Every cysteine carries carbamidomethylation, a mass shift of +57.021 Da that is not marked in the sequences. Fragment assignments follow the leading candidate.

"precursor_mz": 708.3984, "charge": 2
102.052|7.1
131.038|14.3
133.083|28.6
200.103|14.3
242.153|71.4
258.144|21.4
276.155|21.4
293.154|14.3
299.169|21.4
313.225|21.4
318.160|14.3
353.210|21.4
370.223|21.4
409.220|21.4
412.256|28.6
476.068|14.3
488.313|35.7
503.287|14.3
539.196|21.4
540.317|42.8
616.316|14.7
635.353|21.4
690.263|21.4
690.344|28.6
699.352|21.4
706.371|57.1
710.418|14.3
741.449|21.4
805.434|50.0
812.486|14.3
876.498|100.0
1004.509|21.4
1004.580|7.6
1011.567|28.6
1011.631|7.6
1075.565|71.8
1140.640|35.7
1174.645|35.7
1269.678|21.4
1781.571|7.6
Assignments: y2 276.155; y4 488.313; y5 635.353; y6 706.371; y7 805.434; y8 876.498; y10 1075.565; y11 1174.645; b3 242.153; b5 412.256; b6 540.317; b8 710.418; b12 1140.640; b13 1269.678; y2-H2O 258.144; y7-CH4SO 741.449; y8-CH4SO 812.486; int AQ 200.103; int VAQ 299.169
Proposed peptide: GAIVAQAVAM[Oxidation]VLEK (very strong, 99%)
Modifications: oxidation on M10; Molecular formula: C62H110N16O19S; Calculated mass: 1414.7854 Da; Precursor error: -2.2 ppm; Intensity explained: 65%; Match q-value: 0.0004

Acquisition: Source species: Arabidopsis thaliana. Subclass I SnRK2-GFP or GFP-only expressing Arabidopsis seedlings were treated with mannitol and immunoprecipitated with anti-GFP beads to find interacting proteins. Identified by LC-MS/MS, with GFP-only plants as the control for nonspecific binders. The sample: material: seedlings, GFP immunoprecipitate; extract: anti-GFP co-immunoprecipitation. Digested with trypsin. The spectra were recorded on TripleTOF 5600.